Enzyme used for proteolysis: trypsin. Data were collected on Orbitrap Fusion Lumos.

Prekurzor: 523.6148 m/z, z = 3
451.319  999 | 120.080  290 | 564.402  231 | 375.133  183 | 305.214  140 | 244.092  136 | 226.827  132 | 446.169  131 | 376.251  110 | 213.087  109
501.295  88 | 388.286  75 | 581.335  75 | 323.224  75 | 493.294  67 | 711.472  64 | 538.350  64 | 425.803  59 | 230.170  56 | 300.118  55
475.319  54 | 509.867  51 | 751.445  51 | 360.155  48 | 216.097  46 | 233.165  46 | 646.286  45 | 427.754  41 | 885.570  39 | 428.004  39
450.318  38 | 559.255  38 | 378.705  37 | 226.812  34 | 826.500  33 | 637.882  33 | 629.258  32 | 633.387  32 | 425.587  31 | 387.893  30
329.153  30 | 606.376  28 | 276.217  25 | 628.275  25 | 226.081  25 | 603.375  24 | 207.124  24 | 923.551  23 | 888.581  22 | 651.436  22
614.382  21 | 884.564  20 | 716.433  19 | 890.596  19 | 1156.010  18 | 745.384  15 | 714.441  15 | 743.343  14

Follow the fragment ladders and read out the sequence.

Precursor: m/z 523.6148; charge: 3+; neutral mass: 1567.823 Da.

y ions in order from the C-terminus, measured from water plus a proton (19.018):
y1 451.319: +432.301 = K(+304.21)
y2 564.402: +113.083 = L/I
y3 711.472: +147.070 = F
y4 826.500: +115.028 = D
y5 923.551: +97.051 = P
From the last y ion to the intact peptide (MH+): 645.28 = a gap, not read here

b series, N-terminal residue first, counted from a proton (1.007):
b2 244.092: +243.085 = possibly D + Q, or E + N, or G + W (order not shown)
b3 375.133: +131.041 = M
b4 446.169: +71.036 = A
b5 559.255: +113.086 = L/I
b6 646.286: +87.031 = S
b7 743.343: +97.057 = P

Result: <gap 243.085>MALSPDFLK[TMTpro], incomplete where a mass is shown. Read L as L or I.

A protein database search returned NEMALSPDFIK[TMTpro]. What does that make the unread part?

243.085: NE, 243.086 by calculation
Calculated mass 1567.824 Da; observed 1567.823 Da.

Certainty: 99%
Fragment ions: imm. F 120.080 | internal PD 213.087 | a2+ 216.097 | b2-H2O+ 226.081 | b2+ 244.092 | internal SPD 300.118 | whole tag 305.214 | internal PDF 360.155 | b3+ 375.133 | b4+ 446.169 | y1+ 451.319 | b5+ 559.255 | y2+ 564.402 | b6-H2O+ 628.275 | b6-NH3+ 629.258 | b6+ 646.286 | y3+ 711.472 | b7+ 743.343 | y4+ 826.500 | y5+ 923.551